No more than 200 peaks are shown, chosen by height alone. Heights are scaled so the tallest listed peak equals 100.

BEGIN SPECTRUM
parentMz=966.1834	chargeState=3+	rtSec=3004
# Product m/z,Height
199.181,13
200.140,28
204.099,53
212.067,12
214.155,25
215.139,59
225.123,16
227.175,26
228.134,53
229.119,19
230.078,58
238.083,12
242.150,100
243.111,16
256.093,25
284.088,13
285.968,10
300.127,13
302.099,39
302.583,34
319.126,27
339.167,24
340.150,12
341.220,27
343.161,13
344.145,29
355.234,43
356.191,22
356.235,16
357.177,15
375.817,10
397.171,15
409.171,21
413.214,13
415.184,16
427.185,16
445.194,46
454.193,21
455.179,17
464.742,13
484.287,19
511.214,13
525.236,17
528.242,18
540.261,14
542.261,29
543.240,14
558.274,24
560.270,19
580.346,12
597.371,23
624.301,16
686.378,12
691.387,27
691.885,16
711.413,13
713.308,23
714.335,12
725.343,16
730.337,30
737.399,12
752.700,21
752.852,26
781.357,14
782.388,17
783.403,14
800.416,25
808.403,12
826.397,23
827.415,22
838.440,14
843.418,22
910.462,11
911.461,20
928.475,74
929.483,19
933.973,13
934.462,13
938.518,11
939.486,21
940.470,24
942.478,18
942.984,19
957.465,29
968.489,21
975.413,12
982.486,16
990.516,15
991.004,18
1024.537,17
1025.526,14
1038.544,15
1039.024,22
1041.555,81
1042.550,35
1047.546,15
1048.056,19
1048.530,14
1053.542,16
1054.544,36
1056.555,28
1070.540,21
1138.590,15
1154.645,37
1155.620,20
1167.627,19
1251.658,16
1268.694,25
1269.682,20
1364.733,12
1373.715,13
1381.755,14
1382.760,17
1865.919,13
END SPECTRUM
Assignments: y2 = 204.099; b2 = 215.139; y3-NH3 = 302.099; y3 = 319.126; internal ILN = 341.220; internal IDN = 343.161; internal IDD = 344.145; internal QIL = 355.234; internal NQI = 356.191; internal QIL isotope = 356.235; internal QID = 357.177; internal NANI = 413.214; y4-NH3 = 415.184; b4-H2O = 427.185; b4 = 445.194; b8++ = 464.742; internal LKNQ = 484.287; b5-H2O = 540.261; y5-H2O = 542.261; y5-NH3 = 543.240; b5 = 558.274; y5 = 560.270; b6 = 686.378; b12++ = 691.387; b12++ isotope = 691.885; b7-NH3 = 783.403; b7 = 800.416; b8-H2O = 910.462; b8-NH3 = 911.461; b8 = 928.475; b8 isotope = 929.483; b17-NH3++ = 933.973; b17++ = 942.478; b17++ isotope = 942.984; b18-H2O++ = 990.516; b18-NH3++ = 991.004; b9-NH3 = 1024.537; b9 = 1041.555; b9 isotope = 1042.550; b19-NH3++ = 1047.546; b19-NH3++ isotope = 1048.056; b10 = 1154.645; b11-NH3 = 1251.658; b11 = 1268.694; b12-NH3 = 1364.733; b12 = 1381.755; b12 isotope = 1382.760
Possible identities:
#1 TIDDLKNQILNLTTDNANILLQIDNA - very strong
Chemical formula: C124H210N34O45 | Calculated mass: 2895.5189 Da | Explained intensity: 46% | Bond coverage: 14 of 25 | Source protein: Keratin, type I cytoskeletal 10 (KRT10, P13645) | Residues: 202-227 | Organism: Homo sapiens | Observed mass: 2895.528 Da | Specificity: one end was not made by the enzyme | Order taken from the database: T1-I2, T13-A17, N18-L21, Q22-I23, N25-A26

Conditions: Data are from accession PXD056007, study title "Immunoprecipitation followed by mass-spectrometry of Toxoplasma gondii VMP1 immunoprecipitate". Derived from Toxoplasma gondii RH. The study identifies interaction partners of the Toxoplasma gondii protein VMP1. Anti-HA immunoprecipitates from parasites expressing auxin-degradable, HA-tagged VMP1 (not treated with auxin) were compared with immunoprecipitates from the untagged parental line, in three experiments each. The sample: strain: RH TIR1; material: tachyzoites grown in human foreskin fibroblasts; genotype: VMP1 auxin-inducible degron, HA-tagged; treatment: no auxin (IAA); time: 48 h post-infection; extract: anti-HA immunoprecipitate. Protease used: trypsin. Acquired on Q Exactive HF with HCD.